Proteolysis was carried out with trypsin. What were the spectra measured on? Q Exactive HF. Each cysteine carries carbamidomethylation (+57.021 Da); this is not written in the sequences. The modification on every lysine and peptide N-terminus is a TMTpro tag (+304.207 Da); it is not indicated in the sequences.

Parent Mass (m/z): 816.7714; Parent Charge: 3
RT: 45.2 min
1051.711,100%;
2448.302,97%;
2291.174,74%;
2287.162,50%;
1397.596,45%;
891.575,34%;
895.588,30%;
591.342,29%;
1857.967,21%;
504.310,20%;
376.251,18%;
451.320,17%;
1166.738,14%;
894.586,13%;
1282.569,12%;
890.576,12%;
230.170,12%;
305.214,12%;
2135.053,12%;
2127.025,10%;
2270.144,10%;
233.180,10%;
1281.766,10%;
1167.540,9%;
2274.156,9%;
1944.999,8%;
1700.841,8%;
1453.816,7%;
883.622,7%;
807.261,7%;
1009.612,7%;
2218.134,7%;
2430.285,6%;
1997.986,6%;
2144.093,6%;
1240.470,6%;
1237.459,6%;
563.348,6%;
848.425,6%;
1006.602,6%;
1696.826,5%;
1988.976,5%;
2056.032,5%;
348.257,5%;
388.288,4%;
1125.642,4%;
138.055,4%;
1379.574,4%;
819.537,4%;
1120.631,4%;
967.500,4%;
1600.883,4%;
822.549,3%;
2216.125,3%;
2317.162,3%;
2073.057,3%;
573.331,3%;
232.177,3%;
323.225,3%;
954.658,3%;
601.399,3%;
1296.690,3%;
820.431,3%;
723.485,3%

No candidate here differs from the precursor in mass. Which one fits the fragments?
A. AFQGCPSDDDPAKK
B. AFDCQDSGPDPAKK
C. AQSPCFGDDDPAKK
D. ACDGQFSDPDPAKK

Candidate C: AQSPCFGDDDPAKK. The matched b and y ions number 12 for A, 10 for B, 19 for C and 10 for D.

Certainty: 99%
Annotation:
cleaved tag	305.21
a(1)	348.26
b(1)	376.25
y(1)	451.32
b(2)	504.31
a(3)	563.35
b(3)-H2O	573.33
b(3)	591.34
int PAK	601.40
a(5)	820.43
b(5)	848.43
y(2)	883.62
y(3)	954.66
y(4)	1051.71
y(5)	1166.74
b(8)	1167.54
y(6)	1281.77
b(9)	1282.57
b(10)-H2O	1379.57
b(10)	1397.60
y(8)	1453.82
y(9)	1600.88
y(11)	1857.97
y(12)	1945.00
b(13)	1997.99
y(13)-NH3	2056.03
y(13)	2073.06
precursor	2448.30